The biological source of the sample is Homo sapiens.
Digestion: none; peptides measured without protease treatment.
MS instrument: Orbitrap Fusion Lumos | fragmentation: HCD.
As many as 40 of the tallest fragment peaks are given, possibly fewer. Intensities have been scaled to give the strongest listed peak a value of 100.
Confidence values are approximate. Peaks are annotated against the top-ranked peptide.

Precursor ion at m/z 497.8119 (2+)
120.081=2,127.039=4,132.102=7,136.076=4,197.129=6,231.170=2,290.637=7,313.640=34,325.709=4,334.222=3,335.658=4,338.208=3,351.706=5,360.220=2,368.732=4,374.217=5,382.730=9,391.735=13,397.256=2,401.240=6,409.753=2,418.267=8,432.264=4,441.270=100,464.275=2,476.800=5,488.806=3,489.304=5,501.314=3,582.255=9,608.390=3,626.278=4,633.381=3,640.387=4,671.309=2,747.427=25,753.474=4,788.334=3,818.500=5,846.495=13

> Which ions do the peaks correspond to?
b6-NH3 747.427, b7-NH3 846.495, b6++ 382.730, y1 132.102, a2 197.129, b6-NH3++ 374.217, b7++ 432.264, y5-NH3 640.387, b5++ 325.709, y6-NH3 753.474, b5-NH3 633.381, y4 501.314, b3 338.208, parent-H2O++ 488.806, y2 231.170

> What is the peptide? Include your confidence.
(-17.03)-QILRRNVL, probability 0.99